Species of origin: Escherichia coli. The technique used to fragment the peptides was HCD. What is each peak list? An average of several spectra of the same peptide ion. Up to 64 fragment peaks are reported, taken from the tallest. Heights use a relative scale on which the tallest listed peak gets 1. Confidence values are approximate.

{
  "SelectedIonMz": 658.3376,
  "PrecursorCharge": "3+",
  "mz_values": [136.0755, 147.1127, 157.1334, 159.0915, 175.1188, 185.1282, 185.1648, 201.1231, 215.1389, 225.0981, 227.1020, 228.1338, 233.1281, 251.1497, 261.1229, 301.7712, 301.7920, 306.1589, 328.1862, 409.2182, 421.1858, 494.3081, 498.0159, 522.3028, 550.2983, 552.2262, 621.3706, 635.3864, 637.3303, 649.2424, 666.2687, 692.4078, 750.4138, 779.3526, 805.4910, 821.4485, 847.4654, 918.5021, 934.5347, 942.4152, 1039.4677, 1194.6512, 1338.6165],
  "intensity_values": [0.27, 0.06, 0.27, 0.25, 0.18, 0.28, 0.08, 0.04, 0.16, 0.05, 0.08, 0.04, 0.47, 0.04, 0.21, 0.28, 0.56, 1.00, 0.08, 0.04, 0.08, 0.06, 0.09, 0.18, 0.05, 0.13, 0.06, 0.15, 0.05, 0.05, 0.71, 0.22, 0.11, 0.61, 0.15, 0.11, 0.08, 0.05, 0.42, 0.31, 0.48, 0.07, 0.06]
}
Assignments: y(2) at 306.16, y(5) at 666.27, y(6) at 779.35, y(8) at 1039.47, int. PY-CO at 233.13, b(9) at 934.53, y(7) at 942.42, b(2) at 185.13, a(2) at 157.13, imm Y at 136.08, b(7) at 692.41, int. PY at 261.12, b(5) at 522.30, y(1) at 175.12, b(8) at 805.49, b(6) at 635.39, y(4) at 552.23, y(3) at 421.19, int. EP at 227.10, b(11) at 1194.65, a(5) at 494.31, y(11) at 1338.62, y(5)-NH3 at 649.24, int. SH at 225.10, int. LN at 228.13, int. LS at 201.12, int. HL at 251.15, int. ALSH at 409.22
Top hit: IALSHLGLEPYLNMDMR - firm, 99%
Explained intensity: 76% | Cleavages seen: 13 of 16